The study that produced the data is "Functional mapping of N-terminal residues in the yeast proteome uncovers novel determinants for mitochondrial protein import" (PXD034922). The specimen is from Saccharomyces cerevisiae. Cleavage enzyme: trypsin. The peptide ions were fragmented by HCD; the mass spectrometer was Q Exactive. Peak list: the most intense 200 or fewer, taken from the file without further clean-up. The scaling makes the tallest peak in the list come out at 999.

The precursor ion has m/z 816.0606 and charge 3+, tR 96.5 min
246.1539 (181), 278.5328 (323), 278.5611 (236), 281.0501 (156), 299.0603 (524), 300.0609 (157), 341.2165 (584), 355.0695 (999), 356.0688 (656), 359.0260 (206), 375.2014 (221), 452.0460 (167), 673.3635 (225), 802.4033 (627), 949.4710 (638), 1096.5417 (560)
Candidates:
* LFNLFSPAEAMEFFEANEIAR (0.90)
Modified residues: none; Molecular formula: C113H164N26O33S; Precursor error: -3.1 ppm; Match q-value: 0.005; Source protein: 25S rRNA (cytosine(2870)-C(5))-methyltransferase (NOP2, P40991); Location: 249-269; Order taken from the database: L1-N3, L4-E12, A16-I19, A20-R21
Annotation:
949.47	y8
802.40	y7
1096.54	y9
673.36	y6
375.20	b3
246.15	y2